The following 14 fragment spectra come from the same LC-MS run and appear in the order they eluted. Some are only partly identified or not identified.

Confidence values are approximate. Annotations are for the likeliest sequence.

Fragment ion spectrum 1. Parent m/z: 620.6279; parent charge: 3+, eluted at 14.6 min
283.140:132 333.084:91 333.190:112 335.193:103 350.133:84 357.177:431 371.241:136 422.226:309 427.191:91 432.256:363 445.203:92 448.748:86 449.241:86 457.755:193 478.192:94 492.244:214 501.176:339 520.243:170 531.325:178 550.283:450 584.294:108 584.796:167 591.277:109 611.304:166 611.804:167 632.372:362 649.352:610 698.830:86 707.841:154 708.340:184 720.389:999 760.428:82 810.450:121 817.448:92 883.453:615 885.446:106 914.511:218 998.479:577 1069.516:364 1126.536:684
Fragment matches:
- 283.140: int(PGQ)
- 333.084: int(C[+57.0215]GD)
- 333.190: y3
- 427.191: b5-H2O
- 432.256: y4
- 445.203: b5
- 448.748: y9-H2O^2
- 449.241: y9-NH3^2
- 457.755: y9^2
- 501.176: int(PAC[+57.0215]GD)
- 531.325: y5
- 632.372: y6
- 698.830: y14-H2O^2
- 707.841: y14^2
- 708.340: y14^2+i
- 760.428: y7
- 817.448: y8
- 914.511: y9
- 1069.516: y11-NH3
Proposed sequence: GTASQPAC[+57.0215]GDPGQTVVSAR picked at isotope +1 [90%]
PTMs: carbamidomethylation on C8
Matched intensity: 34%
Protein match: Uncharacterized protein (MXAN_1365, Q1DCK1)
Taxon: Myxococcus xanthus
Observed mass: 1858.862 Da (M+1 peak)

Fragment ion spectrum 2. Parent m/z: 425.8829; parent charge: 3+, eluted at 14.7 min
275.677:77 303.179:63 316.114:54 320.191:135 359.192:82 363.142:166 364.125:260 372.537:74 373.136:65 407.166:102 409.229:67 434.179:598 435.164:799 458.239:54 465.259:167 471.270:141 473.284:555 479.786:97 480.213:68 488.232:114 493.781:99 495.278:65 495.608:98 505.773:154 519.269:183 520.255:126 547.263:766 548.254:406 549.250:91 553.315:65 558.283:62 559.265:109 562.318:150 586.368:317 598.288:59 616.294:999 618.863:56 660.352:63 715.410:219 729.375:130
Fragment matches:
- 316.114: int(AED)
- 359.192: y3
- 363.142: b3
- 373.136: int(GAED)
- 434.179: b4
- 488.232: y4
- 519.269: a5
- 547.263: b5
- 559.265: y5
- 598.288: y6-H2O
- 616.294: y6
- 660.352: b6
- 729.375: y7
Proposed sequence: QHD[-18.0106]ALLGAEDPK [60%]; anything else [40%]
Observed mass: 1274.627 Da

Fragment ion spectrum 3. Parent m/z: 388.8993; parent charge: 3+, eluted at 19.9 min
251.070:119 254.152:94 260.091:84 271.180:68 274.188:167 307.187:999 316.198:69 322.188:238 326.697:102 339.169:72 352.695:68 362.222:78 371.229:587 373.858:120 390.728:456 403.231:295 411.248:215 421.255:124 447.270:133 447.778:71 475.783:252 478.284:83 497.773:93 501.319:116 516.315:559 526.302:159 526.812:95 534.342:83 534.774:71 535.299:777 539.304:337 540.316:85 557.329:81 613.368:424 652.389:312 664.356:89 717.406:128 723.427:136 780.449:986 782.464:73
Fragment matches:
- 254.152: b3-H2O
- 274.188: y2
- 326.697: y5^2
- 390.728: y7^2
- 411.248: y3
- 447.270: y8^2
- 475.783: y9^2
- 526.302: y10^2
- 539.304: y4
- 652.389: y5
- 723.427: y6
- 780.449: y7
Proposed sequence: LTGIGALQHVR [99%]
PTMs: none
Matched intensity: 37%
Protein match: Alanine--tRNA ligase (alaS, Q1D084)
Taxon: Myxococcus xanthus
Observed mass: 1163.676 Da
Termini: one end was not made by the enzyme

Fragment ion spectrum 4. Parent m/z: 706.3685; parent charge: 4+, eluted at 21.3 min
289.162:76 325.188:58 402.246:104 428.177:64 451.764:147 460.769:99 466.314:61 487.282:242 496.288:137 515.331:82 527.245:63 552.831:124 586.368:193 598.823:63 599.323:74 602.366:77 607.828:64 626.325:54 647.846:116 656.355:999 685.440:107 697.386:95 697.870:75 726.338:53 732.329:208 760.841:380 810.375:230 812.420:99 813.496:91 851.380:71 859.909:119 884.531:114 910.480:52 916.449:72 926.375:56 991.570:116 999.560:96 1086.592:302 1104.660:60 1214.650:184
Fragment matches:
- 451.764: b9-H2O^2
- 460.769: b9^2
- 466.314: b4
- 487.282: b10-H2O^2
- 496.288: b10^2
- 552.831: b11^2
- 602.366: b12^2
- 732.329: y13^2
- 760.841: y14^2
- 810.375: y15^2
- 851.380: y7
- 859.909: y16^2
- 916.449: y17^2
- 991.570: b10
- 1104.660: b11
Proposed sequence: RPVIPGAQTAIVVGPSGEEIHTDEHGR [90%]
PTMs: none
Matched intensity: 39%
Protein match: Rhs element Vgr family protein (MXAN_4800, Q1D312)
Taxon: Myxococcus xanthus
Observed mass: 2821.445 Da
Termini: one end was not made by the enzyme

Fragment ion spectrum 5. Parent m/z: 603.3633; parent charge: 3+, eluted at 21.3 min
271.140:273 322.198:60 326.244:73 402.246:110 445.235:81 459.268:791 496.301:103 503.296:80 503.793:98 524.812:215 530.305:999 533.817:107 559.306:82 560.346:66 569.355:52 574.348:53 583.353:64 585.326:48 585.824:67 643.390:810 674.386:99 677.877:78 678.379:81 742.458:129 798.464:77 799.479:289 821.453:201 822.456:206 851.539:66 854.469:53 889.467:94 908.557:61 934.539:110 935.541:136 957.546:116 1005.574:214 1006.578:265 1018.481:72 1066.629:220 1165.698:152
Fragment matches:
- 322.198: y7^2
- 326.244: b3
- 402.246: y4
- 459.268: y5
- 496.301: b10-H2O^2
- 524.812: b11-H2O^2
- 530.305: y6
- 533.817: b11^2
- 574.348: b12-H2O^2
- 583.353: b12^2
- 643.390: y7
- 677.877: y15^2
- 678.379: y15^2+i
- 742.458: y8
- 798.464: y17^2
- 799.479: y9
- 851.539: b8
- 908.557: b9
- 957.546: y11
- 1066.629: b11
- 1165.698: b12
Proposed sequence: VLLKPATQGTGVIAGGAVR [99%]
PTMs: none
Matched intensity: 67%
Protein match: Small ribosomal subunit protein uS5 (rpsE, Q1D758)
Taxon: Myxococcus xanthus
Observed mass: 1807.068 Da
Termini: one end was not made by the enzyme

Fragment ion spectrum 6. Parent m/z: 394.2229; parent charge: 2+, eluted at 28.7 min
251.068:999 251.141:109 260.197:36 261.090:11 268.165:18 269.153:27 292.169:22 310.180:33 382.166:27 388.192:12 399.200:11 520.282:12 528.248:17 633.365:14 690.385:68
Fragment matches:
- 260.197: y2
- 268.165: b3
- 520.282: y4
- 528.248: b5
- 633.365: y5
- 690.385: y6
Proposed sequence: PGLMELK [90%]
PTMs: none
Matched intensity: 12%
Protein match: Putative K(+)-stimulated pyrophosphate-energized sodium pump (hppA, Q93NB7)
Taxon: Myxococcus xanthus
Observed mass: 786.431 Da
Termini: one end was not made by the enzyme

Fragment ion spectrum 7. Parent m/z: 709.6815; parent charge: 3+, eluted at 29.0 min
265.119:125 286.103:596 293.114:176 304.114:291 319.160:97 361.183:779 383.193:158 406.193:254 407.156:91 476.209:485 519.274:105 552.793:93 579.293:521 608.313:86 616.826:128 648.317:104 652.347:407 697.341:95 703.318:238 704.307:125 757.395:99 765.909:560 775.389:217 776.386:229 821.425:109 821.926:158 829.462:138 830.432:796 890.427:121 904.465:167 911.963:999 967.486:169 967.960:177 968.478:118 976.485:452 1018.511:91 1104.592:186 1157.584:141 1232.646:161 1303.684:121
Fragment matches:
- 265.119: int(EY-CO)
- 286.103: b3-H2O
- 293.114: int(EY)
- 304.114: b3
- 319.160: y3
- 406.193: y4
- 407.156: int(YEN)
- 519.274: y5
- 552.793: y10^2
- 608.313: y11-NH3^2
- 616.826: y11^2
- 648.317: y6
- 652.347: y12^2
- 757.395: y14-NH3^2
- 765.909: y14^2
- 776.386: y7
- 821.425: y15-H2O^2
- 821.926: y15-NH3^2
- 830.432: y15^2
- 904.465: y8
- 911.963: y16^2
- 967.486: y17-H2O^2
- 967.960: y17-NH3^2
- 976.485: y17^2
- 1104.592: y10
- 1232.646: y11
- 1303.684: y12
Proposed sequence: SSEYENLAQSLKQEISDGK picked at isotope +1 [99%]
PTMs: none
Matched intensity: 68%
Protein match: Chemotaxis protein MotB (MXAN_0855, Q1DE07)
Taxon: Myxococcus xanthus
Observed mass: 2126.023 Da (M+1 peak)

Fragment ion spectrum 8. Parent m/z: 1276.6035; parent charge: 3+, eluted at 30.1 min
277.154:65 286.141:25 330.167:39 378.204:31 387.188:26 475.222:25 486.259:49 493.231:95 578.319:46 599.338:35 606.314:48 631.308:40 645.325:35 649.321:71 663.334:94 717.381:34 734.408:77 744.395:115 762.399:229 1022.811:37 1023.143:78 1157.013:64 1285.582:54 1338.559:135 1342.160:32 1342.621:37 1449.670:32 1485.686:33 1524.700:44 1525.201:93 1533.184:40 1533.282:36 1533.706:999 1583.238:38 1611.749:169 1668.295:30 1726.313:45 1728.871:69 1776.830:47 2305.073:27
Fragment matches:
- 277.154: b2
- 286.141: int(DLG)
- 330.167: int(LTD)
- 378.204: b3
- 387.188: int(TDLG)
- 475.222: b4-H2O
- 493.231: b4
- 578.319: a5
- 606.314: b5
- 645.325: b6-H2O
- 663.334: b6
- 734.408: a7
- 744.395: b7-H2O
- 762.399: b7
- 1157.013: y21^2
- 1285.582: y24^2
- 1338.559: y12
- 1449.670: y27^2
- 1525.201: b30-NH3^2
- 1533.706: b30^2
- 1583.238: y30^2
- 1611.749: y31^2
- 1668.295: y32^2
Proposed sequence: YLTDLGVPASQLGTVGYGETRPVN[+0.9840]SASSEDAWSENR [80%]; anything else [20%]
Observed mass: 3826.789 Da

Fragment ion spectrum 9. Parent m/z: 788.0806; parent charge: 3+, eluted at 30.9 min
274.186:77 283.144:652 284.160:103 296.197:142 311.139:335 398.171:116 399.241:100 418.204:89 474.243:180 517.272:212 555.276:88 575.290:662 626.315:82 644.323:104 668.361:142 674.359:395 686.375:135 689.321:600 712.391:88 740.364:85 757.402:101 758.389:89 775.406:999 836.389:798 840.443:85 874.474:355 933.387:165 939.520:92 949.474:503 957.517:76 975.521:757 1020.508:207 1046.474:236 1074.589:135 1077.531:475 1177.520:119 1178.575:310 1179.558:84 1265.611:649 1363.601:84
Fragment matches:
- 296.197: b3-H2O
- 474.243: y4
- 555.276: b6-H2O
- 575.290: y5
- 668.361: b7-H2O
- 674.359: y6
- 686.375: b7
- 757.402: b8
- 775.406: y7
- 840.443: b9-H2O
- 874.474: y8
- 939.520: b10-H2O
- 957.517: b10
- 975.521: y9
- 1074.589: y10
Proposed sequence: LTVSDGIATVNDTVTVTVTNANR picked at isotope +1 [90%]
PTMs: none
Matched intensity: 41%
Protein match: Peptidase, M36 (Fungalysin) family (MXAN_3564, Q1D6G9)
Taxon: Myxococcus xanthus
Observed mass: 2361.220 Da (M+1 peak)

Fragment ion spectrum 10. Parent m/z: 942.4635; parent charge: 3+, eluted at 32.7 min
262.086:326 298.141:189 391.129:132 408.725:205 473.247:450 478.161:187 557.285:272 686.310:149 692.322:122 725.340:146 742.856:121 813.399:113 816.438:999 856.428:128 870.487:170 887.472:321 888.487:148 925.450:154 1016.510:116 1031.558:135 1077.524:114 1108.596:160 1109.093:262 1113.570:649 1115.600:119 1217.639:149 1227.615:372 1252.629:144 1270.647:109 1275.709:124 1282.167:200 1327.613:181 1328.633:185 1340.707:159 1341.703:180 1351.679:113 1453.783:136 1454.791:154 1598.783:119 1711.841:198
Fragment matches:
- 262.086: b2
- 298.141: int(PEA)
- 391.129: b3
- 408.725: y7^2
- 473.247: y4
- 478.161: b4
- 557.285: y10^2
- 686.310: b12^2
- 742.856: b13^2
- 816.438: y7
- 887.472: y8
- 1016.510: y9
- 1108.596: y20^2
- 1109.093: y20^2+i
- 1113.570: y10
- 1217.639: y22^2
- 1227.615: y11
- 1282.167: y23^2
- 1340.707: y12
- 1341.703: y12+i
- 1453.783: y13
- 1454.791: y13+i
- 1711.841: b15
Proposed sequence: TC[+57.0215]ESMGVQEVHIIINPEAPFVPNSR picked at isotope +1 [99%]
PTMs: carbamidomethylation on C2
Matched intensity: 72%
Protein match: tRNA (Guanosine-2'-O-)-methyltransferase (MXAN_1472, Q1DC94)
Taxon: Myxococcus xanthus
Observed mass: 2824.369 Da (M+1 peak)

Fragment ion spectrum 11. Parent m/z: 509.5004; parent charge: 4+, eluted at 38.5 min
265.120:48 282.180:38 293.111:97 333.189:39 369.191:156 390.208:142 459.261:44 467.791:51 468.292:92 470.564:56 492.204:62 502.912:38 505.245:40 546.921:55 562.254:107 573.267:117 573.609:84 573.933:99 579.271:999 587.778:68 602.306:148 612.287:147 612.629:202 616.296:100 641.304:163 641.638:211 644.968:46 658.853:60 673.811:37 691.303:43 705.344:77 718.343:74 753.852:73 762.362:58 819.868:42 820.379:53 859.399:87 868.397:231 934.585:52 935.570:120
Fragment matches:
- 282.180: b3-H2O
- 333.189: y3
- 390.208: y4
- 505.245: y5
- 562.254: y6
- 705.344: y13^2
- 753.852: y14-NH3^2
- 762.362: y14^2
- 819.868: y15^2
- 859.399: y16-H2O^2
- 868.397: y16^2
Proposed sequence: LSVPDNPIIPFIEGDGTGR and a calcium ion in place of two protons (+37.947 Da), position not fixed by the fragments [40%]; anything else [60%]
Observed mass: 2033.972 Da

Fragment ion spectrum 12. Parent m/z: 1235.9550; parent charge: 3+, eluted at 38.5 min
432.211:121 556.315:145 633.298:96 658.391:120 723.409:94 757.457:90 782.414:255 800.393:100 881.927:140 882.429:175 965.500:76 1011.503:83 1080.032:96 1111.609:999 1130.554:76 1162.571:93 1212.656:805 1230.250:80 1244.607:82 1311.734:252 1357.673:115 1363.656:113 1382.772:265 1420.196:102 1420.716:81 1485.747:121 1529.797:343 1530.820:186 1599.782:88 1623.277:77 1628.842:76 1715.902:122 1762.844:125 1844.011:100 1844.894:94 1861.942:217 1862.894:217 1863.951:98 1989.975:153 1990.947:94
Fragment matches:
- 556.315: y10^2
- 658.391: y6
- 757.457: y7
- 782.414: b7
- 800.393: b14^2
- 881.927: b15^2
- 882.429: b15^2+i
- 1080.032: b19-NH3^2
- 1111.609: y10
- 1212.656: y11
- 1244.607: b11
- 1311.734: y12
- 1357.673: b12
- 1382.772: y13
- 1485.747: b13
- 1529.797: y14
- 1599.782: b14
- 1715.902: y16
- 1762.844: b15
- 1844.894: b16-NH3
- 1861.942: b16
- 1989.975: b17
Proposed sequence: FVDLHGLPDSYLQNYVQSVM[+15.9949]AVTPEQVQQLAAK picked at isotope +1 [70%]; FVDLHGLPDSYLQNYVQ[+0.9840]SVM[+15.9949]AVTPEQVQQLAAK [30%]
The extra dalton could be deamidation or an isotope peak.
Protein match: Peptidase, M16 (Pitrilysin) family (MXAN_1624, Q1DBU7)
Taxon: Myxococcus xanthus
Observed mass: 3704.843 Da (M+1 peak)

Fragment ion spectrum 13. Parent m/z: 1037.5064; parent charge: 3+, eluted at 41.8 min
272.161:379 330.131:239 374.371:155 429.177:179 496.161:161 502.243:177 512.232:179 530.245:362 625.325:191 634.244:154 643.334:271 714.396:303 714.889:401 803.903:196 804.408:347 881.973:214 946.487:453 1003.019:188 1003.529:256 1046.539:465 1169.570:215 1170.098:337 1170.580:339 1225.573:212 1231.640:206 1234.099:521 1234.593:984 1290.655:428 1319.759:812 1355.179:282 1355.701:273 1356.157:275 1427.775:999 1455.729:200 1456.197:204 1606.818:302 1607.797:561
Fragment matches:
- 272.161: b3
- 330.131: int(AEE)
- 512.232: b5-H2O
- 530.245: b5
- 625.325: b6-H2O
- 643.334: b6
- 714.396: y13^2
- 881.973: y16^2
- 946.487: y17^2
- 1003.019: y18^2
- 1003.529: y18^2+i
- 1046.539: y19^2
- 1169.570: y21^2
- 1225.573: y22-NH3^2
- 1231.640: y11
- 1234.099: y22^2
- 1234.593: y22^2+i
- 1290.655: y23^2
- 1355.179: y24^2
- 1427.775: y13
Proposed sequence: SLAEEIEDMSIEFSTPVTADEVAQLEKK picked at isotope +1 [90%]
PTMs: none
Matched intensity: 59%
Protein match: Knr4/Smi1-like domain-containing protein (MXAN_1627, Q1DBU4)
Taxon: Myxococcus xanthus
Observed mass: 3109.497 Da (M+1 peak)

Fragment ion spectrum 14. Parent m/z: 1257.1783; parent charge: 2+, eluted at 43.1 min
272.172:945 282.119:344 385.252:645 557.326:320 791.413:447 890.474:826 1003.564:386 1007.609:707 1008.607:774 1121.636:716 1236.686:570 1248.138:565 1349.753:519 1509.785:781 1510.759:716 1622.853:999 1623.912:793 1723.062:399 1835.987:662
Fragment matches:
- 272.172: y2
- 385.252: y3
- 791.413: b7
- 890.474: b8
- 1003.564: b9
- 1007.609: y9
- 1008.607: y9+i
- 1121.636: y10
- 1236.686: y11
- 1248.138: precursor-NH3^2
- 1349.753: y12
- 1509.785: y13
- 1622.853: y14
- 1835.987: y16
Proposed sequence: VPFYGLNVLC[+57.0215]LDNPNVQALLPR picked at isotope +1 [90%]
PTMs: carbamidomethylation on C10
Matched intensity: 79%
Protein match: UDP-N-acetylmuramate--L-alanine ligase (murC, Q1D0T1)
Taxon: Myxococcus xanthus
Observed mass: 2512.342 Da (M+1 peak)

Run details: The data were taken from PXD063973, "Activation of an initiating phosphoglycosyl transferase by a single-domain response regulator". Sample from Myxococcus xanthus DK 1622. Digestion was done with trypsin. Which instrument and fragmentation? Orbitrap Exploris 480 and HCD.